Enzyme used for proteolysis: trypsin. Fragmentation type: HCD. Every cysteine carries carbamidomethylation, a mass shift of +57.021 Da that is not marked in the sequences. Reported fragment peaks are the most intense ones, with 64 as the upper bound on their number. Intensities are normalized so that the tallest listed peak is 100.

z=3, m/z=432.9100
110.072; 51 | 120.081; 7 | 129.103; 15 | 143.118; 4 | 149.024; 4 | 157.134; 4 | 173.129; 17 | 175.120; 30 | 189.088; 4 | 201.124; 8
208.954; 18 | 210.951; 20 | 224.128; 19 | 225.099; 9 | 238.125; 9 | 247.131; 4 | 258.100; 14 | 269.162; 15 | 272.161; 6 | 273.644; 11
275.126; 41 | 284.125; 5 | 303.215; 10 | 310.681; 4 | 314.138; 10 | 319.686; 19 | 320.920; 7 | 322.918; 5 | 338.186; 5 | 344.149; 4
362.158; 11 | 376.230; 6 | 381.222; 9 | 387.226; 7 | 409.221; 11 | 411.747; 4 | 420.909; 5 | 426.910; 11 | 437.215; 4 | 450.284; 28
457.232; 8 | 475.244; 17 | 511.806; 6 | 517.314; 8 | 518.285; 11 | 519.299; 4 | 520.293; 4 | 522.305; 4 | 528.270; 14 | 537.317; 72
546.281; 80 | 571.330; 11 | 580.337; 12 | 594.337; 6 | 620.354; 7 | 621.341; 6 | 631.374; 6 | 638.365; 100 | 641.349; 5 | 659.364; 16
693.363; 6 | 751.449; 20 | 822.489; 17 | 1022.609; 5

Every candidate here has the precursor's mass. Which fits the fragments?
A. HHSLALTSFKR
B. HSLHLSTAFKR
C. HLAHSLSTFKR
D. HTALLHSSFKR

A fits best. The counts of b and y ions that match are 21 for A, 10 for B, 11 for C and 6 for D.

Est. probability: 90%
Annotation:
y5	638.365
b5	546.281
y4	537.317
imm. H	110.072
b2	275.126
y1	175.120
y3	450.284
y6	751.449
y5(2+)	319.686
b4	475.244
internal SL-CO	173.129
y7	822.489
b6	659.364
y4(2+)	269.162
b5-H2O	528.270
y10(2+)	580.337
y10-H2O(2+)	571.330
a5	518.285
internal HSLA	409.221
parent-H2O(3+)	426.910
b5(2+)	273.644
b3	362.158
y2	303.215
b4(2+)	238.125
internal HS	225.099
internal SL	201.124
b4-H2O	457.232
y10(3+)	387.226
imm. F	120.081
y5-H2O	620.354
y9(2+)	511.806
y6(2+)	376.230
y5-NH3	621.341
internal SLA	272.161
a6	631.374
y9	1022.609
b6-H2O	641.349
internal HSL	338.186
a2	247.131
b3-H2O	344.149
y5-H2O(2+)	310.681
y7(2+)	411.747
y4-NH3	520.293
internal TS	189.088